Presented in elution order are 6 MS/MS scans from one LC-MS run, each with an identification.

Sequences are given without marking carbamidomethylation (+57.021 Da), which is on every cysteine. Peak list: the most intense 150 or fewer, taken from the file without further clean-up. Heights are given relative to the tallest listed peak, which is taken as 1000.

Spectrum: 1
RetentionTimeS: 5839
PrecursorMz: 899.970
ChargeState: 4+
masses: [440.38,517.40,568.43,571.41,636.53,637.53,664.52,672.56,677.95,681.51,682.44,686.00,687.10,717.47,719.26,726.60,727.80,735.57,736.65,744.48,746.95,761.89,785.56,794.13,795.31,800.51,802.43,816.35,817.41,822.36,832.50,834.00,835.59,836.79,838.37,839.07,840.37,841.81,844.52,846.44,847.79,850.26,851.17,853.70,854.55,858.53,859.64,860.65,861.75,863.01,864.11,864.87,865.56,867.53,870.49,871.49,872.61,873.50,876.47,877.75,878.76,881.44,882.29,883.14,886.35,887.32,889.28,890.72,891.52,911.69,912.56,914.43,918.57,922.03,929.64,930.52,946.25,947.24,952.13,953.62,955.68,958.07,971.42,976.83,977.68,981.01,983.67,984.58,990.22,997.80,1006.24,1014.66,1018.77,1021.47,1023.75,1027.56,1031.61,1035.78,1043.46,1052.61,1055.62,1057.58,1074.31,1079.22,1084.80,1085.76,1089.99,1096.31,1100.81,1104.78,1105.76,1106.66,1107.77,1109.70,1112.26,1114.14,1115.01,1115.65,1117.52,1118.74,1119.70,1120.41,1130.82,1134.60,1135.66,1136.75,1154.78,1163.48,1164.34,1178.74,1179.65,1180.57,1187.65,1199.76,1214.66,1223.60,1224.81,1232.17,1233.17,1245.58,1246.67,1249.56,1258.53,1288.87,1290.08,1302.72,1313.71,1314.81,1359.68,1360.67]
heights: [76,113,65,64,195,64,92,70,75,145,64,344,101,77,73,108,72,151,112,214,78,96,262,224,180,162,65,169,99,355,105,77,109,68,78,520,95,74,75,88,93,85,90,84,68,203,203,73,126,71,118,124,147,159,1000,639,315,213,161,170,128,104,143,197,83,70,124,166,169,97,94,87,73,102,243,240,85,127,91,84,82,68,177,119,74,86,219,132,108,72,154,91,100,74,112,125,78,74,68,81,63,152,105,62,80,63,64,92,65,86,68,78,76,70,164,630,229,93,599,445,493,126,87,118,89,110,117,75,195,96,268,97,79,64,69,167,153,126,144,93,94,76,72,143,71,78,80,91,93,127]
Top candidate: IKADKDNHVLHVTDTGIGMTHNDLINNLGTIAR, probability 99%
Labelled peaks: 517.40 (y5); 744.48 (y7); 858.53 (y8); 971.42 (y9); 1084.80 (y10); 870.49 (y16^2+); 955.68 (y18^2+); 1006.24 (y19^2+); 1114.14 (y21^2+); 1232.17 (y23^2+); 1288.87 (y24^2+); 1119.70 (y31^3+); 785.56 (b7); 1021.47 (b9); 1134.60 (b10); 636.53 (b11^2+); 686.00 (b12^2+); 929.64 (b17^2+); 958.07 (b18^2+); 1023.75 (b19^2+); 1074.31 (b20^2+); 1313.71 (y12 or b24^2+); 1085.76 (y10 isotope); 1135.66 (b10 isotope)

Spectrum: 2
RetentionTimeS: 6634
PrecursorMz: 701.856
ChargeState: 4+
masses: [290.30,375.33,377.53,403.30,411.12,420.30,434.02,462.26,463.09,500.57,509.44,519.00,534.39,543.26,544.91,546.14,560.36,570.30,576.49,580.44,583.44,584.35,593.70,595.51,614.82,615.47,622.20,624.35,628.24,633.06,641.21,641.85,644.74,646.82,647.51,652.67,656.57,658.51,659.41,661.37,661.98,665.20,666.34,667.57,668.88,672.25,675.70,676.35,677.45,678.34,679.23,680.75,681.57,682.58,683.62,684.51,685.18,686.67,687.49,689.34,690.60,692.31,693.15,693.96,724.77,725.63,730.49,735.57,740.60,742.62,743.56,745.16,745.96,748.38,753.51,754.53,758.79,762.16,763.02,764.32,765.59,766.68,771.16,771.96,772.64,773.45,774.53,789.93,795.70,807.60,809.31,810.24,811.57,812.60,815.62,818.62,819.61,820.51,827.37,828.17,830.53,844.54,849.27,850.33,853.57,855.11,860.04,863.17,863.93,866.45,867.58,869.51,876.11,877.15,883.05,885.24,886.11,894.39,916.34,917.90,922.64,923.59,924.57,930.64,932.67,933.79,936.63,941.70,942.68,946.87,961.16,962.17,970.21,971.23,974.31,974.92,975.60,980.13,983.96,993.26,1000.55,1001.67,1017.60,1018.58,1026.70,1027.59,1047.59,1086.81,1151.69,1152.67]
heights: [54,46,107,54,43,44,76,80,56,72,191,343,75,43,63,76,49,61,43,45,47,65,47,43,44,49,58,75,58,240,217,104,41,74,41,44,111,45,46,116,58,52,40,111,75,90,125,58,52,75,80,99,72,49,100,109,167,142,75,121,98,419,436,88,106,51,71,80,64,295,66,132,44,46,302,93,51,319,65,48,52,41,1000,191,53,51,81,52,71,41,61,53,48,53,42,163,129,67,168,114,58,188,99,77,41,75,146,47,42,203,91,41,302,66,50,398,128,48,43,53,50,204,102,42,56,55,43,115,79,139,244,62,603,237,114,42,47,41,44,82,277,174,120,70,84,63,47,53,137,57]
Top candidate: (ac)-SKPAQQAIGIDLGTTYSCVGVFQHGK, probability 90%
Labelled peaks: 692.31 (y12^2+); 742.62 (y13^2+); 771.16 (y14^2+); 827.37 (y15^2+); 885.24 (y16^2+); 941.70 (y17^2+); 970.21 (y18^2+); 1026.70 (y19^2+); 753.51 (b7); 866.45 (b8); 923.59 (b9); 519.00 (b10^2+); 1151.69 (b11); 633.06 (b12^2+); 661.37 (b13^2+); 876.11 (y16-H2O^2+); 762.16 (b15^2+ or y14-H2O^2+); 754.53 (b7 isotope); 867.58 (b8 isotope); 924.57 (b9 isotope); 1152.67 (b11 isotope)

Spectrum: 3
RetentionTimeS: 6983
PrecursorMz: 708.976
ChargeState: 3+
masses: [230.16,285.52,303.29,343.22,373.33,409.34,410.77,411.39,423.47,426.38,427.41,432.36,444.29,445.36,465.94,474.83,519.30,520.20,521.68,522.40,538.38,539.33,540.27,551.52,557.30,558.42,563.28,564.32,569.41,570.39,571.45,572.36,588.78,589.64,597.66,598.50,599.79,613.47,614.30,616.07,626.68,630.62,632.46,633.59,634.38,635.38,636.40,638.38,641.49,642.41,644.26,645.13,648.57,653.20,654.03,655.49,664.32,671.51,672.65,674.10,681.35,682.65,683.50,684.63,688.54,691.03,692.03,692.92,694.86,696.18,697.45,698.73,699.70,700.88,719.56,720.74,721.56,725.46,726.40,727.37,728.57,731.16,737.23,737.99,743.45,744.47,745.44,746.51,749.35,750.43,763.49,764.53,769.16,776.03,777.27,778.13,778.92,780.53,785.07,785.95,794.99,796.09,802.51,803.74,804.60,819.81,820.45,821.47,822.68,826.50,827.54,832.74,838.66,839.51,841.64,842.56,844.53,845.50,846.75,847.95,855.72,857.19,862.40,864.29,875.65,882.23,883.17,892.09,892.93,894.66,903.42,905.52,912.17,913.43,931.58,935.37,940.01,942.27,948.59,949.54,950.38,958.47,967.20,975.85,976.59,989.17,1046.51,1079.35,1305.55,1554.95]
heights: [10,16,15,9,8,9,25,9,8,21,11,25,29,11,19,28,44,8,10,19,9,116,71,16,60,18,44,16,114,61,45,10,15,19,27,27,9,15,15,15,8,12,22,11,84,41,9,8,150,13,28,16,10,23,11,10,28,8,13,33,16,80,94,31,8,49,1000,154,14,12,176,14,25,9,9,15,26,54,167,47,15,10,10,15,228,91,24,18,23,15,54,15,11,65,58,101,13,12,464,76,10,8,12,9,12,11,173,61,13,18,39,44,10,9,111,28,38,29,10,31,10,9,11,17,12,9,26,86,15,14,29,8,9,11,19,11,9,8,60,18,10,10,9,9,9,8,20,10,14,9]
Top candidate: DNLTLWTSDMQGEDSEQR, probability 99%
Labelled peaks: 432.36 (y3); 519.30 (y4); 634.38 (y5); 763.49 (y6); 820.45 (y7); 410.77 (y7^2+); 474.83 (y8^2+); 641.49 (y11^2+); 692.03 (y12^2+); 785.07 (y13^2+); 841.64 (y14^2+); 892.09 (y15^2+); 444.29 (b4); 557.30 (b5); 743.45 (b6); 844.53 (b7); 1046.51 (b9); 632.46 (y11-H2O^2+); 776.03 (y13-H2O^2+); 426.38 (b4-H2O); 539.33 (b5-H2O); 725.46 (b6-H2O); 726.40 (b6-NH3); 827.54 (b7-NH3); 445.36 (b4 isotope); 520.20 (y4 isotope); 558.42 (b5 isotope); 635.38 (y5 isotope); 727.37 (b6-NH3 isotope); 744.47 (b6 isotope); 764.53 (y6 isotope); 821.47 (y7 isotope)

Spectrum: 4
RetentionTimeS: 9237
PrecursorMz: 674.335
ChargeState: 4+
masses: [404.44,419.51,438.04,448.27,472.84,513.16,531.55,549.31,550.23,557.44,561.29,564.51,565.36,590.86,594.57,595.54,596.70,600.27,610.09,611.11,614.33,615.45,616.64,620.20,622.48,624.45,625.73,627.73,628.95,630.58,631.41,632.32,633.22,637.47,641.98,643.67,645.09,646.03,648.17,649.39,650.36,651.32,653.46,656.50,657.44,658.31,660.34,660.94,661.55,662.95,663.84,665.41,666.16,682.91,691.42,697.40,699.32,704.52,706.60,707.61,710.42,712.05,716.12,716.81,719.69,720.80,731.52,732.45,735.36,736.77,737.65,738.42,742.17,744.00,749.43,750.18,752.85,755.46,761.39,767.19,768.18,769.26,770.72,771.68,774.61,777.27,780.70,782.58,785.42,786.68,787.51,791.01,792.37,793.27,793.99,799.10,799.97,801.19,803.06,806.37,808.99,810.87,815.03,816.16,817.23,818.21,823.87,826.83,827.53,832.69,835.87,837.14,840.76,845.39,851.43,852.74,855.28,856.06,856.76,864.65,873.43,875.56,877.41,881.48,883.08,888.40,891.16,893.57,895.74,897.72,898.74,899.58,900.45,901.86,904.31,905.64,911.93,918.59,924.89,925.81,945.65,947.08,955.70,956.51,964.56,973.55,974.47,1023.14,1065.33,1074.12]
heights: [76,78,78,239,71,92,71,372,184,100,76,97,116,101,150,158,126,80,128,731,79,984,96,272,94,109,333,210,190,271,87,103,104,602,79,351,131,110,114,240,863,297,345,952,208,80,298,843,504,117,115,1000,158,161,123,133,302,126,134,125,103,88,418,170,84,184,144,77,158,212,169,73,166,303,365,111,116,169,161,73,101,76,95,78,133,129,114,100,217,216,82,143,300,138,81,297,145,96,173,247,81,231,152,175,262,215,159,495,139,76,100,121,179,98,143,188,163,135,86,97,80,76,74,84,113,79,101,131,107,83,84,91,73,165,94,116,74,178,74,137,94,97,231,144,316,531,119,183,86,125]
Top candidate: LSTPTYGDLNHLVSATMSGVTTCLR, probability 99%
Labelled peaks: 448.27 (y3); 549.31 (y4); 650.36 (y5); 749.43 (y6); 806.37 (y7); 893.57 (y8); 600.27 (b11^2+); 706.60 (b13^2+); 973.55 (b19^2+); 1023.14 (b20^2+); 875.56 (y8-H2O); 651.32 (y5 isotope)

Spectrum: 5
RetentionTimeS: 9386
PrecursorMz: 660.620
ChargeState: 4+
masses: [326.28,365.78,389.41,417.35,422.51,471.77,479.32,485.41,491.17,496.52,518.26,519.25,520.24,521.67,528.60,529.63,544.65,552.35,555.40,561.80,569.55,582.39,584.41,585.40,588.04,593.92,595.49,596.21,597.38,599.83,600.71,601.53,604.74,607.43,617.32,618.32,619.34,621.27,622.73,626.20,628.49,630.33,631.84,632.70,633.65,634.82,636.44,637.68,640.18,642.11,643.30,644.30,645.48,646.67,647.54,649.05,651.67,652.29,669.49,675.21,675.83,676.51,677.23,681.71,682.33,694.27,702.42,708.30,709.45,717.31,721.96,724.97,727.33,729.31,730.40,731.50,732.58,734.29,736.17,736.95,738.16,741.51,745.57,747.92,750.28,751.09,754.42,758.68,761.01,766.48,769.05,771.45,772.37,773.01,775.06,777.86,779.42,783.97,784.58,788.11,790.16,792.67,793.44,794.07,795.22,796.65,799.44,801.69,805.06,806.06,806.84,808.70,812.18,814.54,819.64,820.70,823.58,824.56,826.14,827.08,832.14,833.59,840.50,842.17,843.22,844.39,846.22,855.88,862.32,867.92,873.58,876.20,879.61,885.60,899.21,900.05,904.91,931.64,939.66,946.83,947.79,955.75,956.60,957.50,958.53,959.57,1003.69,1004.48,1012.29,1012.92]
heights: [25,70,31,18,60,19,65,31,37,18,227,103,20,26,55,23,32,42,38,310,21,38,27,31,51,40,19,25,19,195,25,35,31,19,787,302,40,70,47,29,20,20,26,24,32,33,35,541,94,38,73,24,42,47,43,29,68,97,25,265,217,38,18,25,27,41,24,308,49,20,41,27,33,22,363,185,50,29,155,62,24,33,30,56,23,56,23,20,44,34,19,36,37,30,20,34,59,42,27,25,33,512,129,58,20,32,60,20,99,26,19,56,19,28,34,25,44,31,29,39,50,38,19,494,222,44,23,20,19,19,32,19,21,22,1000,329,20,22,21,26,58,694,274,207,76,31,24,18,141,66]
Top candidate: GNTALHIASLAGHLNIVNLLVENGAK, probability 99%
Labelled peaks: 518.26 (y5); 617.32 (y6); 730.40 (y7); 957.50 (y9); 736.17 (b15^2+); 792.67 (b16^2+); 842.17 (b17^2+); 561.80 (b17^3+); 899.21 (b18^2+); 599.83 (b18^3+); 955.75 (b19^2+); 637.68 (b19^3+); 1012.29 (b20^2+); 675.21 (b20^3+); 708.30 (b21^3+); 519.25 (y5 isotope); 618.32 (y6 isotope); 731.50 (y7 isotope); 958.53 (y9 isotope)

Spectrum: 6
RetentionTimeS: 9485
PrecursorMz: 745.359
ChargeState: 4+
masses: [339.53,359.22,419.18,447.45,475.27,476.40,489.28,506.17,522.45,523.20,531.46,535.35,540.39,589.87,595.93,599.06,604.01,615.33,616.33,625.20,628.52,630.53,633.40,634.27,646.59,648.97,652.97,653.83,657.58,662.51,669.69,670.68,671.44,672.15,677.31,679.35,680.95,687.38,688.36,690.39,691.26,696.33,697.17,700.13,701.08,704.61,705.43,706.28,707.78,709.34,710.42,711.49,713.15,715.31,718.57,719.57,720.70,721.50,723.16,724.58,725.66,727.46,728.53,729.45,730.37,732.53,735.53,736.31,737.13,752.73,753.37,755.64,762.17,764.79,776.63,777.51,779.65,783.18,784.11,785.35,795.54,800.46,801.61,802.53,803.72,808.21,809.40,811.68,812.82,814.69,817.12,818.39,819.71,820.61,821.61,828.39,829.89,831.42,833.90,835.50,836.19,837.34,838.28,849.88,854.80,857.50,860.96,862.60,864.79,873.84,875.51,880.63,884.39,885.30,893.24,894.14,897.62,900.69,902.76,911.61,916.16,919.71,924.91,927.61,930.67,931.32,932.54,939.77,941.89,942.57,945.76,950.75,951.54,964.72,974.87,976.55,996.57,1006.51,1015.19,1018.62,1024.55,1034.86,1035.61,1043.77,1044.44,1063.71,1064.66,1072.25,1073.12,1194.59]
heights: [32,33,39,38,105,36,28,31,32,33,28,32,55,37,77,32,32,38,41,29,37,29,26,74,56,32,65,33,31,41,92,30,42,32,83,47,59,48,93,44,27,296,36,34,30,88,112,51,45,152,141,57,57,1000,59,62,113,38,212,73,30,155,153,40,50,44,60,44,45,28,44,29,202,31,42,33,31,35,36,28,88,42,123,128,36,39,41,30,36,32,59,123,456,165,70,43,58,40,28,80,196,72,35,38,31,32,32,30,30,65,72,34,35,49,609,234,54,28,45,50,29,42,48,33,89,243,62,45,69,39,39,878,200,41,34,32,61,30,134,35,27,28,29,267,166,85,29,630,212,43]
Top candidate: STNGDTFLGGEDFDNALVTFLANEFKR, probability 99%
Labelled peaks: 762.17 (y13^2+); 819.71 (y14^2+); 950.75 (y16^2+); 1015.19 (y17^2+); 1043.77 (y18^2+); 1072.25 (y19^2+); 715.31 (y19^3+); 930.67 (y25^3+); 723.16 (b7); 836.19 (b8); 818.39 (b8-H2O); 893.24 (b9 or y15^2+); 837.34 (b8 isotope)

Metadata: The analysed material came from Magallana gigas. Proteins were subjected to digestion with trypsin. Fragmentation = CID. MS2 resolution: low (0.5 m/z tolerance).